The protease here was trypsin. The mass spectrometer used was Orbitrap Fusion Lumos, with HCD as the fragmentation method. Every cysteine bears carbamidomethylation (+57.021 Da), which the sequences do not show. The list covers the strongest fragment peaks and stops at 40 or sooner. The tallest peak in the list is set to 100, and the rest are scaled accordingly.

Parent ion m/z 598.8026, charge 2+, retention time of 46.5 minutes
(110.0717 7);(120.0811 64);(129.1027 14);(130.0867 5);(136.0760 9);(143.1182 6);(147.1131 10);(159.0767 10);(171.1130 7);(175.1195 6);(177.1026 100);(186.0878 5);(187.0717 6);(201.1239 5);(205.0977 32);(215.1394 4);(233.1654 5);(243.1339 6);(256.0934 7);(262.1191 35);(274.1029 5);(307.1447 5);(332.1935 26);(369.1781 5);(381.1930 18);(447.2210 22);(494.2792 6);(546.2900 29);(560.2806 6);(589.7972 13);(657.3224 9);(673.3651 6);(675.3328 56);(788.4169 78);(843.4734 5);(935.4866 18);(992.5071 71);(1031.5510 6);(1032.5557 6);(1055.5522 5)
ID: GFGFLEVDGQK
Chance of being right: 99%
Modifications: none | Formula: C55H81N13O17 | Explained intensity: 81% | Bonds covered: 8 of 10 | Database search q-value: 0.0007
Fragment ions: 147.1131 is y1, 332.1935 is y3, 447.2210 is y4, 546.2900 is y5, 675.3328 is y6, 788.4169 is y7, 935.4866 is y8, 992.5071 is y9, 205.0977 is b2, 262.1191 is b3, 129.1027 is y1-H2O, 130.0867 is y1-NH3, 657.3224 is y6-H2O, 177.1026 is a2, 589.7972 is precursor-H2O²⁺, 186.0878 is GQ internal, 215.1394 is LE-CO internal, 243.1339 is LE internal, 120.0811 is immonium F